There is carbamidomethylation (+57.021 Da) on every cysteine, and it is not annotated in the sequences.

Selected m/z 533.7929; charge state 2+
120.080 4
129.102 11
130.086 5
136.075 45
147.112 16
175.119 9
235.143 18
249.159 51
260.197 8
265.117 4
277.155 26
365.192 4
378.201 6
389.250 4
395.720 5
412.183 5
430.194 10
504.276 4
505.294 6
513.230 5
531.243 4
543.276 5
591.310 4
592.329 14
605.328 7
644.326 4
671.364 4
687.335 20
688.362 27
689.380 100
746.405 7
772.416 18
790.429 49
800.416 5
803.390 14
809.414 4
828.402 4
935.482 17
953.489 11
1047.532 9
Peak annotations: {"129.102": "y1-H2O", "130.086": "y1-NH3", "136.075": "imm(Y)", "147.112": "y1", "249.159": "a2", "260.197": "y2", "265.117": "int(YT)", "277.155": "b2", "378.201": "b3", "395.720": "y8 2+", "430.194": "int(PSSSA)", "505.294": "y5", "543.276": "int(PSSSAI)", "592.329": "y6", "671.364": "y7-H2O", "689.380": "y7", "772.416": "y8-H2O", "790.429": "y8", "935.482": "y9-H2O", "953.489": "y9"}
Shortlist:
  LYTPSSSAIK | 0.99
Modifications: none; Molecular formula: C48H79N11O16; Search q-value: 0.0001; From protein: Uncharacterized protein (g.4900, A0A1B6EZY8); Protein positions: 83-92; Measured neutral mass: 1065.571 Da

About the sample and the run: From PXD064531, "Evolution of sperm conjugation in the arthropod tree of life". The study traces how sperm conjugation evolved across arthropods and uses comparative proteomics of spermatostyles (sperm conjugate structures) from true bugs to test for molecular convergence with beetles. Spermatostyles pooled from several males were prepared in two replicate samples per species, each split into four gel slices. Conditions of this sample: organism: Cuerna striata; material: spermatostyles (pooled from several males); extract: SDS-PAGE gel slice, in-gel tryptic digest; fraction: gel slice 3. Proteins were proteolysed with trypsin. Spectra from Orbitrap Fusion Lumos.